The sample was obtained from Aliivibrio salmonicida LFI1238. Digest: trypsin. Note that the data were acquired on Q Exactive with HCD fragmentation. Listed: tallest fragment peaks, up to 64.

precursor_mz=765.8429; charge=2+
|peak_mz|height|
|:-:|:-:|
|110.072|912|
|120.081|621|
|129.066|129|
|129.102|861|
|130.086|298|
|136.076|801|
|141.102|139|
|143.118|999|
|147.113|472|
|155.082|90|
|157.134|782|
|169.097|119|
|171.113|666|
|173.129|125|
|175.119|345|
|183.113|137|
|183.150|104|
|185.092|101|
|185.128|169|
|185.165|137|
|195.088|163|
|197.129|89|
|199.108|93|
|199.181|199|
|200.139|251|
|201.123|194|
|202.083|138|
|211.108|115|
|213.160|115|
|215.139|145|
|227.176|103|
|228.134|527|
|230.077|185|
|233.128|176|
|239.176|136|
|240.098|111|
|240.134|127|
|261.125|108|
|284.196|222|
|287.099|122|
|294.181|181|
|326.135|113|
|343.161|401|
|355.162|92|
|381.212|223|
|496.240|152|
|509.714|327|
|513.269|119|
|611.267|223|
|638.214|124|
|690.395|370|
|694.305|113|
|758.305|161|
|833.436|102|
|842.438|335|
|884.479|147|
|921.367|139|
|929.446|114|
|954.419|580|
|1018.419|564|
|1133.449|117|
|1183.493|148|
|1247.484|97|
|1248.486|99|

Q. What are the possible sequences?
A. GLINDPYM[Oxidation]DDSFK
Confidence: 0.99

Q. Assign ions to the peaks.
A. 143.118: a2; 129.102: y1-H2O; 136.076: Imm-Y; 171.113: b2; 120.081: Imm-F; 954.419: y8-CH4SO; 1018.419: y8; 147.113: y1; 343.161: internal IND; 509.714: y8 2+; 130.086: y1-NH3; 381.212: y3; 611.267: y5; 284.196: b3; 294.181: y2; 758.305: y6; 496.240: y4; 1183.493: y10-CH4SO; 921.367: y7; 638.214: internal PYM[Oxidation]DD; 513.269: b5; 1133.449: y9; 694.305: y6-CH4SO; 1248.486: y10 isotope; 1247.484: y10

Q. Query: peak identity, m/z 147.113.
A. The m/z 147.113 peak is y1, meaning the last residue (K), charge 1+.

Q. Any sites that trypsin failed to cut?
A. No missed cleavages.

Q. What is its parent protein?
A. Phospho-2-dehydro-3-deoxyheptonate aldolase (aroG, B6ER72), residues 105 to 117.